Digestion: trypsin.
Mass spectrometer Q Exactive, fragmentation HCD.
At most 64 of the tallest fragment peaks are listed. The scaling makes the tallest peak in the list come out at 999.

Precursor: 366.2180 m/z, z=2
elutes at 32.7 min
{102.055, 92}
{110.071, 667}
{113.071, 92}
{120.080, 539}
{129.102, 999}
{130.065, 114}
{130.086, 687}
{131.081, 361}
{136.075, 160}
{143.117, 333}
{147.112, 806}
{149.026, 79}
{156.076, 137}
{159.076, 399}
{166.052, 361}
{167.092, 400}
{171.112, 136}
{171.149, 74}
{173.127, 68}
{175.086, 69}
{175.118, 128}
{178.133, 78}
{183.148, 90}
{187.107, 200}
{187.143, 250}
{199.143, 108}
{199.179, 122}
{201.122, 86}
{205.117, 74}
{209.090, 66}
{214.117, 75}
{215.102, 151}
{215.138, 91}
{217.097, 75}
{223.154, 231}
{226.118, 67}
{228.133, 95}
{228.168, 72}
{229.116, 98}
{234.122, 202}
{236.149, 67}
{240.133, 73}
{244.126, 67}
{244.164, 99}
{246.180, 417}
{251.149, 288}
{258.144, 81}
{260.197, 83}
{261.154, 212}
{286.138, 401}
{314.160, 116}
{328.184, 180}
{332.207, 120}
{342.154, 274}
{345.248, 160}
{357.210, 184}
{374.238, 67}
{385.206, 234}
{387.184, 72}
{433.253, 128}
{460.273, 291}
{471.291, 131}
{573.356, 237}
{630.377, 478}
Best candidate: TGLDVVK
How sure: very strong, 99%
Elemental formula: C32H58N8O11; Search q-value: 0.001; Precursor neutral mass: 730.421 Da
Fragment assignments: 147.112 [y1 +K] | 246.180 [y2 +V] | 345.248 [y3 +V] | 460.273 [y4 +D] | 573.356 [y5 +L] | 630.377 [y6 +G] | 159.076 [b2 +TG] | 387.184 [b4 +LD] | 129.102 [y1-H2O] | 130.086 [y1-NH3] | 228.168 [y2-H2O] | 131.081 [a2] | 244.164 [a3] | 357.210 [precursor-H2O^2+] | 286.138 [GLD internal] | 328.184 [LDV internal] | 385.206 [GLDV internal]